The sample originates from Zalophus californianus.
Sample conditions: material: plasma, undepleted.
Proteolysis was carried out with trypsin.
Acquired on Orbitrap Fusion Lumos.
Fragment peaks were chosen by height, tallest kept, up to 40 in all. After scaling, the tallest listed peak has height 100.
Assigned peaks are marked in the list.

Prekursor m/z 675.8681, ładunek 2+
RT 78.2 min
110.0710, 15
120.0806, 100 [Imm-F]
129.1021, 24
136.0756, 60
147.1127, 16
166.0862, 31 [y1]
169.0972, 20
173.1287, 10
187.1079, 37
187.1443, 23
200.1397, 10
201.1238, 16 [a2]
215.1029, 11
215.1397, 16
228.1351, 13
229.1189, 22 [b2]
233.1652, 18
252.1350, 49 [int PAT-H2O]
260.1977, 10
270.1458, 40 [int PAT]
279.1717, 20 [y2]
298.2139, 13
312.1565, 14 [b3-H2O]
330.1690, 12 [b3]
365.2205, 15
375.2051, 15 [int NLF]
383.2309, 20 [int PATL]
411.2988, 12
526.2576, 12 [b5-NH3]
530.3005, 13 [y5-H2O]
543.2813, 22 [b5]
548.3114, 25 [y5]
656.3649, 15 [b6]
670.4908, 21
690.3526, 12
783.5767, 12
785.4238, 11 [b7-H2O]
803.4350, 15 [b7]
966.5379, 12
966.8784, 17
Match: IDTVNLFPATLF (almost certain)
Molecular formula: C65H99N13O18
Monoisotopic mass: 1349.7231 Da
Precursor error: -1.1 ppm
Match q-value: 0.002
Taxon: Zalophus californianus
Precursor neutral mass: 1349.722 Da
Specificity: one end was not made by the enzyme
Order not shown by the fragments: I1-D2, V4-N5, P8-T10